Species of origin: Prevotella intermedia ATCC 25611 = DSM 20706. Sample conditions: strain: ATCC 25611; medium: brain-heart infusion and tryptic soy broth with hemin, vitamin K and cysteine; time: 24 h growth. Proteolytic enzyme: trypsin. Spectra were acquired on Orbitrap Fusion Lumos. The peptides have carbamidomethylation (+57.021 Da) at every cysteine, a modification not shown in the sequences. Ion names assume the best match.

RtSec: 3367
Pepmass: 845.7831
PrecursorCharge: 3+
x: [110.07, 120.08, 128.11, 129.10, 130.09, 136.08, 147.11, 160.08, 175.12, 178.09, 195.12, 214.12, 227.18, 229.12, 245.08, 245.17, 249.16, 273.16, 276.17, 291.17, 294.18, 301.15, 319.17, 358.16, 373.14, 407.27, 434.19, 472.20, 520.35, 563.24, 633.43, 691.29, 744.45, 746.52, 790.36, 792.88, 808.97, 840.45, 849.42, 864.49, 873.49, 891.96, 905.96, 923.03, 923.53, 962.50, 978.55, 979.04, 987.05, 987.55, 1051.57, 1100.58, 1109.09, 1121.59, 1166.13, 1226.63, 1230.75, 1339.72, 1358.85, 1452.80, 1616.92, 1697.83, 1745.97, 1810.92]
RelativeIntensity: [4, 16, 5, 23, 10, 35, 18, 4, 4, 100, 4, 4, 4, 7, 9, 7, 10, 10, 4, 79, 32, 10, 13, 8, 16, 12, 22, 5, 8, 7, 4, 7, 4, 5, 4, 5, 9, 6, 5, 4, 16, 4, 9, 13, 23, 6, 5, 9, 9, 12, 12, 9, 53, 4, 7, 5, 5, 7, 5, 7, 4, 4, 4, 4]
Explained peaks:
Imm-F 120.08
y1-H2O 129.10
y1-NH3 130.09
Imm-Y 136.08
y1 147.11
a1 178.09
internal NV 214.12
internal IL 227.18
internal ID 229.12
internal DE 245.08
y2-H2O 276.17
a2 291.17
y2 294.18
b2-H2O 301.15
b2 319.17
internal IDE 358.16
internal DEQ 373.14
y3 407.27
b3 434.19
internal DEQV 472.20
y4 520.35
b4 563.24
y5 633.43
b5 691.29
y12^2+ 744.45
y6 746.52
b6 790.36
y13^2+ 808.97
y14-H2O^2+ 864.49
y14^2+ 873.49
y15^2+ 923.03
y15^2+ 13C 923.53
y16-NH3^2+ 978.55
y16-NH3^2+ 13C 979.04
y16^2+ 987.05
y16^2+ 13C 987.55
y17^2+ 1051.57
y18-NH3^2+ 1100.58
y18^2+ 1109.09
b18^2+ 1121.59
y10 1230.75
y11 1358.85
y13 1616.92
y14 1745.97
Candidates, best first: {"[+42.0106]-YIDEQVEEEKNVRDILLLFK": 0.80}
Measured neutral mass: 2534.327 Da